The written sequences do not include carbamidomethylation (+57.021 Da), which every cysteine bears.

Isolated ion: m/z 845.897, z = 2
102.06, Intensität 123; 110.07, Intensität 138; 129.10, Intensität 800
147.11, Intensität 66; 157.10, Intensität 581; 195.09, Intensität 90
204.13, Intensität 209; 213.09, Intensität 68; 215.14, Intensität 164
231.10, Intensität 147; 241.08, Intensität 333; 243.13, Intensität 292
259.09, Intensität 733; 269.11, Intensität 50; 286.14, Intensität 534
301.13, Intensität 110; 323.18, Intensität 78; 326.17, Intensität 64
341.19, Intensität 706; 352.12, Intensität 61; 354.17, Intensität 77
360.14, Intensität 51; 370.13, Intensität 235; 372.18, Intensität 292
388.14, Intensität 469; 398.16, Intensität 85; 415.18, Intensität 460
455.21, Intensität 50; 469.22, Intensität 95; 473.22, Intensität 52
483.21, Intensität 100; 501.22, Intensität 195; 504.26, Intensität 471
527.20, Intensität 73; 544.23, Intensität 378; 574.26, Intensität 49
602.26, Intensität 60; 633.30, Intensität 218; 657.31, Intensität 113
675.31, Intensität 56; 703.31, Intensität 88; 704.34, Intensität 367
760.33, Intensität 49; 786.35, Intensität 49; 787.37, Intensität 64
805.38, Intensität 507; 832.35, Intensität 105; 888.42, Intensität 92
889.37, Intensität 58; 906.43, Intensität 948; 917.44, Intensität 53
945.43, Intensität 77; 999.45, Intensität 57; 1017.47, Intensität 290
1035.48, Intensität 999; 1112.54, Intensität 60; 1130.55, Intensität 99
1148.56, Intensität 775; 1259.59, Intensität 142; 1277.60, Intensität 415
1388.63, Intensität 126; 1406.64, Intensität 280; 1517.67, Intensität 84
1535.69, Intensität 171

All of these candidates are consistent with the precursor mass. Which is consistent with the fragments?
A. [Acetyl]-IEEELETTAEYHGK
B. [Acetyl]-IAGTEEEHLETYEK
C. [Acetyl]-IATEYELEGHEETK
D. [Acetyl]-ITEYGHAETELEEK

It is A, [Acetyl]-IEEELETTAEYHGK.

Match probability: 0.99
Peak identities: E immonium (102.06), H immonium (110.07), y1-H2O (129.10), y1 (147.11), internal-HG (195.09), y2 (204.13), internal-ET-H2O (213.09), internal-EL-CO (215.14), internal-ET (231.10), internal-EE-H2O (241.08), internal-EL (243.13), internal-EE (259.09), internal-YH (301.13), y3-H2O (323.18), y3 (341.19), internal-EEL-H2O (354.17), internal-EEE-H2O (370.13), internal-EEL (372.18), internal-EEE (388.14), internal-ELET (473.22), internal-EEEL (501.22), y4 (504.26), y5 (633.30), y6 (704.34), y7-H2O (787.37), y7 (805.38), y8-H2O (888.42), y8 (906.43), y9-H2O (1017.47), y9 (1035.48), y10-H2O (1130.55), y10 (1148.56), y11-H2O (1259.59), y11 (1277.60), y12-H2O (1388.63), y12 (1406.64), y13-H2O (1517.67), y13 (1535.69)